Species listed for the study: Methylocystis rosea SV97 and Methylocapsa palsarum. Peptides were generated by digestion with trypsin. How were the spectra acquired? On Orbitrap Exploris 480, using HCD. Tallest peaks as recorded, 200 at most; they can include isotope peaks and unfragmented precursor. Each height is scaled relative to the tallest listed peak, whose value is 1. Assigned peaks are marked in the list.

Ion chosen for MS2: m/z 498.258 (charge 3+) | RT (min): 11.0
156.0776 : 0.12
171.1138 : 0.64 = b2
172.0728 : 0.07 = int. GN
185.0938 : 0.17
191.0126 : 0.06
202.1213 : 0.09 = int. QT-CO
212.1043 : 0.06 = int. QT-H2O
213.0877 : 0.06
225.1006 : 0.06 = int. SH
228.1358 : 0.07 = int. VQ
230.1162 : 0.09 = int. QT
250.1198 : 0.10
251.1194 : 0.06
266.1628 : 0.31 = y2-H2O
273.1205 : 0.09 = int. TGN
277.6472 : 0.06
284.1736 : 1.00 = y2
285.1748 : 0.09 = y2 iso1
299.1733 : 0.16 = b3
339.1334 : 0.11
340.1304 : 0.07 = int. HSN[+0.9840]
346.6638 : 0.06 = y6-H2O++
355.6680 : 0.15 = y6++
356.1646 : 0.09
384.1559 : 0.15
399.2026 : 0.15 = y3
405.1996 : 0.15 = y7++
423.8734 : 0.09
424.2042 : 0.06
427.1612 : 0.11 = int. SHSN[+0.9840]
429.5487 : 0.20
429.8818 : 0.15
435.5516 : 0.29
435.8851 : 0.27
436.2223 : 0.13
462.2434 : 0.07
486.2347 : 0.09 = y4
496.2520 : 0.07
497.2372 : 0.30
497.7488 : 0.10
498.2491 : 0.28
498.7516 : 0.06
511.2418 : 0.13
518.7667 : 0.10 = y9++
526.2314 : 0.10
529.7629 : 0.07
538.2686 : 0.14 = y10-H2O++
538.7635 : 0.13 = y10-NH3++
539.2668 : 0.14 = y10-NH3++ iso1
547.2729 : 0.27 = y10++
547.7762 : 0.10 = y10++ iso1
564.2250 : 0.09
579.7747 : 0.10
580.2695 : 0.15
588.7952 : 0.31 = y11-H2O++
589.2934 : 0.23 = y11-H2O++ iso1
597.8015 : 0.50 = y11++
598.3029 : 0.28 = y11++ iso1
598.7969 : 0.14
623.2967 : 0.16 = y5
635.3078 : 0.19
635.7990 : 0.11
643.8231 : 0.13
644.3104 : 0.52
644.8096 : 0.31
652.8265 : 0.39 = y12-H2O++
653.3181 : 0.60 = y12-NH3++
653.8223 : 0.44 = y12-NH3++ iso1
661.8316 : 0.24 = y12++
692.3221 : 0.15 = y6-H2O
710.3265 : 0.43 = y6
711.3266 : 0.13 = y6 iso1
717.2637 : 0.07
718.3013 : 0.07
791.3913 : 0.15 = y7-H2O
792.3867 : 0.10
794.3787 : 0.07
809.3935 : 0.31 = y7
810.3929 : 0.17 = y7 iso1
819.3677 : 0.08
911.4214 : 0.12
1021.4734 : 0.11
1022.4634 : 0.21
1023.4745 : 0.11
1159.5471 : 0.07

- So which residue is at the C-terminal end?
  Lysine (K)

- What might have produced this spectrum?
  1. AVQTGNLVSHSN[+0.9840]HK, almost certain, 99%

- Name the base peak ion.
  m/z 284.1736 = y2; the last 2 residues (HK), charge 1+.

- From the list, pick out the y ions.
  y2, y3, y4, y5, y6, y7, y9, y10, y11 and y12.